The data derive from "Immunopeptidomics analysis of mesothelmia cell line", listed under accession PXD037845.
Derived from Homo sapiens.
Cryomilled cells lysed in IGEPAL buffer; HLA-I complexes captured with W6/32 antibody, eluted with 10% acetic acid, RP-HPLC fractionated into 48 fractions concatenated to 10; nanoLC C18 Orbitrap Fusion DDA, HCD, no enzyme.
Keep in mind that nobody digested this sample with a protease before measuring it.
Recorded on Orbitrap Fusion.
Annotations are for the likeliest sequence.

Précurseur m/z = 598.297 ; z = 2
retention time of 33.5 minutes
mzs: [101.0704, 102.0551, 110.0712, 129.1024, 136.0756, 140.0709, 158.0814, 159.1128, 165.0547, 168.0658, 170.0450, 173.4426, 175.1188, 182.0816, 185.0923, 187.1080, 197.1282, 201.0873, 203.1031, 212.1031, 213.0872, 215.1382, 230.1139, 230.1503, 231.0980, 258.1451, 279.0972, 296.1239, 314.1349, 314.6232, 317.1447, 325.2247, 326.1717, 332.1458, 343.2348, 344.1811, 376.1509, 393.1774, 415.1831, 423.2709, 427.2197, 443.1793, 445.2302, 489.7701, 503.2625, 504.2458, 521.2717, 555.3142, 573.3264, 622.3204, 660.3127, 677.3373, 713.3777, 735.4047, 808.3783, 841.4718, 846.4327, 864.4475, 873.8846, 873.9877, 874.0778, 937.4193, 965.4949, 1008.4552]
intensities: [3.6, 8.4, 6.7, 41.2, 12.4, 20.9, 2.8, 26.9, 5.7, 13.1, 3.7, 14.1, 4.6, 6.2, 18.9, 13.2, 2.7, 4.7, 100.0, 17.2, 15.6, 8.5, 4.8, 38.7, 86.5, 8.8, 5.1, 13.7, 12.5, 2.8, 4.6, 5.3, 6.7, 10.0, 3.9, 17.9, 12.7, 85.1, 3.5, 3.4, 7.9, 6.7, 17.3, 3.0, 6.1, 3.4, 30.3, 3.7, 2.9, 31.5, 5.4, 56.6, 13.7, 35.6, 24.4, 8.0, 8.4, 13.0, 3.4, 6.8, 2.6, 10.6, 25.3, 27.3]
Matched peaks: 182.0816 is y1 | 296.1239 is y2 | 393.1774 is y3 | 521.2717 is y4 | 622.3204 is y5 | 735.4047 is y6 | 864.4475 is y7 | 965.4949 is y8 | 231.0980 is b2 | 332.1458 is b3 | 279.0972 is y2-NH3 | 376.1509 is y3-NH3 | 503.2625 is y4-H2O | 504.2458 is y4-NH3 | 846.4327 is y7-H2O | 213.0872 is b2-H2O | 314.1349 is b3-H2O | 443.1793 is b4-H2O | 203.1031 is a2 | 197.1282 is int LT-H2O | 212.1031 is int PN | 215.1382 is int LT | 230.1503 is int TK | 325.2247 is int LTK-H2O | 326.1717 is int TEL-H2O | 343.2348 is int LTK | 344.1811 is int TEL | 445.2302 is int TELT | 102.0551 is imm. E | 136.0756 is imm. Y
Possible sequences:
- TETELTKPNY, 99%
PTMs: none
Monoisotopic mass: 1194.5768 Da
Protein: Oncostatin-M-specific receptor subunit beta (OSMR, Q99650)
Taxon: Homo sapiens
Observed mass: 1194.579 Da